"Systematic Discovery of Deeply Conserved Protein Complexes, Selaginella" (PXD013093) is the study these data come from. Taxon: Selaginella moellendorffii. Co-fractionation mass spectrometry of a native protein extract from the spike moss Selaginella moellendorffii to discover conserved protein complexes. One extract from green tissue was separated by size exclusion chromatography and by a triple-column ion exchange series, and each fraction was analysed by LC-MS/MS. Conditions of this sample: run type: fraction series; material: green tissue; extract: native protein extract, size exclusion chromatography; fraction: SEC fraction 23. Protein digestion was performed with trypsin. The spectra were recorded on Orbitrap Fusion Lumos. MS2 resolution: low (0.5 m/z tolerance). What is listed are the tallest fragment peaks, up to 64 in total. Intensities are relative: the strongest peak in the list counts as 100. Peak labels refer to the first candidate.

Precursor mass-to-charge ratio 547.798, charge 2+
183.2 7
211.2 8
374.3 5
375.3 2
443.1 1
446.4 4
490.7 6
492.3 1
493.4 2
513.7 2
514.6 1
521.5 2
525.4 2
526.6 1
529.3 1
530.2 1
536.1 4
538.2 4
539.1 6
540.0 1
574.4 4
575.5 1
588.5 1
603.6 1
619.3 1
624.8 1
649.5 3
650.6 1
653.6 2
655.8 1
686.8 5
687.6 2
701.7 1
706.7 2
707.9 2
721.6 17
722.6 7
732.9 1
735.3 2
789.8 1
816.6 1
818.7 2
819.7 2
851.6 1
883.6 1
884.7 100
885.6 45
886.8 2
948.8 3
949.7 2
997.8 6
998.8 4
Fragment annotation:
a2	183.2
b2	211.2
b3	374.3
b3 M+1	375.3
y4	446.4
b4	521.5
p-H2O^2	539.1
y5	574.4
y5 M+1	575.5
b5	649.5
b5 M+1	650.6
y6	721.6
y6 M+1	722.6
b7	819.7
y7	884.7
y7 M+1	885.6
b8	948.8
b8 M+1	949.7
y8	997.8
y8 M+1	998.8
Interpretation: PIYFQGLEK 99%
Chemical formula: C53H79N11O14 | Matched intensity: 80% | Bonds covered: 7 of 8 | Protein: Peptidase M20 dimerisation domain-containing protein (SELMODRAFT_114521, D8SDD4) | Precursor neutral mass: 1093.581 Da